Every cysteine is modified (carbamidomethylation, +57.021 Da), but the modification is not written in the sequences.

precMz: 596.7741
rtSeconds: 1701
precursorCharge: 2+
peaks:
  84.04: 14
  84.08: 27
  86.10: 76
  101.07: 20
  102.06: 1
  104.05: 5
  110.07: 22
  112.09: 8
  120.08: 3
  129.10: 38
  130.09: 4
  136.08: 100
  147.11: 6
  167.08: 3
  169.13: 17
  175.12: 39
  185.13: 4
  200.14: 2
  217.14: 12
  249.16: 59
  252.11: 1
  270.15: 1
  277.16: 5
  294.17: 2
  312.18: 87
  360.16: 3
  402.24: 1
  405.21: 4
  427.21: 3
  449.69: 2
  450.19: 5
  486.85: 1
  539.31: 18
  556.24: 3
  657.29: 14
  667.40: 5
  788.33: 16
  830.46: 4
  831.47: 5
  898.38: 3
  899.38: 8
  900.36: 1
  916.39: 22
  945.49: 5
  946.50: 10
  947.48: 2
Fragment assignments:
ion	m/z
immonium E-H2O	84.04
immonium L/I	86.10
immonium Q	101.07
immonium E	102.06
immonium M	104.05
immonium H	110.07
immonium R-NH3	112.09
immonium Y	136.08
y1	175.12
a2	249.16
b2	277.16
y2-H2O	294.17
y2	312.18
b3	405.21
y3	427.21
y7-H2O++	449.69
y7-NH3++	450.19
y4	556.24
y5	657.29
y6	788.33
y7-H2O	898.38
y7-NH3	899.38
y7	916.39
Potential peptides:
1. YIQMTEDHR | very strong, 99%
Formula: C50H77N15O17S; Mass error: -0.5 ppm; Explained intensity: 75%; Bonds covered: 7 of 8; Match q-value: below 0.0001; Observed mass: 1191.534 Da

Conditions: The biological source of the sample is Arabidopsis thaliana. Sample details: strain: Col-0; material: roots; treatment: naphthyl acetic acid; dose: 5 µM; time: 3 days after treatment (17 days growth); medium: 0.3x Murashige and Skoog, 1% sucrose, liquid; extract: anti-GFP co-immunoprecipitation of crosslinked microsomes. Proteins were proteolysed with trypsin. Measurements were performed with Q Exactive as the instrument.